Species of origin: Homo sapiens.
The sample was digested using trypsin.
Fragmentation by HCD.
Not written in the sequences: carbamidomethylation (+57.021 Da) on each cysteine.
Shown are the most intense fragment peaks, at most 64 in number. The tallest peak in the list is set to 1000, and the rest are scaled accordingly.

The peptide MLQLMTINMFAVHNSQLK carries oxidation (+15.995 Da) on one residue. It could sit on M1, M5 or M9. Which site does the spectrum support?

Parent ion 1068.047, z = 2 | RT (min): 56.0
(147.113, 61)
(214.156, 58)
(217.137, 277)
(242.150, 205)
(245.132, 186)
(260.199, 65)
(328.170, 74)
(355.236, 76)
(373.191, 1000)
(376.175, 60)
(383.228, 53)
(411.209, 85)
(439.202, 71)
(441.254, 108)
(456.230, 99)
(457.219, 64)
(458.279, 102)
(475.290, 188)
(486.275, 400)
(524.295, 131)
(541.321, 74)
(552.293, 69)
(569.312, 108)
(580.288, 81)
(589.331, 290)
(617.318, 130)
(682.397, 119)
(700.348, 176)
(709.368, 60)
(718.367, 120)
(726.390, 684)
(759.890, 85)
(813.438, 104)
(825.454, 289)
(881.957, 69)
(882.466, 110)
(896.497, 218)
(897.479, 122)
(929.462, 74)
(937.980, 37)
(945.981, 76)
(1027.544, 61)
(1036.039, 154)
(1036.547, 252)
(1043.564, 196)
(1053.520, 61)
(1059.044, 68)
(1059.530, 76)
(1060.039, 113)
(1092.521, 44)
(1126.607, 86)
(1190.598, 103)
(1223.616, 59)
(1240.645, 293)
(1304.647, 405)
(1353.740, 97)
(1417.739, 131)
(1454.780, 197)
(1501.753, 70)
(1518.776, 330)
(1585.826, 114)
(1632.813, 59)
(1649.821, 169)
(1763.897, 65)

The assignment to M9 agrees with y11 at 1304.647, y12 at 1417.739 and y13 at 1518.776, while the assignment to M5 does not. A fit to b3 at 373.191, b4 at 486.275 and y11 at 1304.647 is obtained with M9 and not with M1. The site is M9: MLQLMTINM[Oxidation]FAVHNSQLK.

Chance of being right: 0.99
Annotated peaks: 147.113 is y1, 260.199 is y2, 475.290 is y4, 589.331 is y5, 726.390 is y6, 825.454 is y7, 896.497 is y8, 1043.564 is y9, 1190.598 is y10, 1304.647 is y11, 1417.739 is y12, 709.368 is y12^2+, 1518.776 is y13, 759.890 is y13^2+, 1649.821 is y14, 881.957 is y15^2+, 945.981 is y16^2+, 245.132 is b2, 373.191 is b3, 486.275 is b4, 617.318 is b5, 718.367 is b6, 1092.521 is b9, 1126.607 is y10-CH4SO, 1240.645 is y11-CH4SO, 1454.780 is y13-CH4SO, 1501.753 is y13-NH3, 1585.826 is y14-CH4SO, 1632.813 is y14-NH3, 700.348 is b6-H2O, 813.438 is b7-H2O, 217.137 is a2, 458.279 is a4, 1059.044 is p-H2O^2+, 1059.530 is p-NH3^2+, 214.156 is internal-LQ-CO, 242.150 is internal-LQ, 355.236 is internal-LQL, 882.466 is y15^2+ isotope, 1060.039 is p-NH3^2+ isotope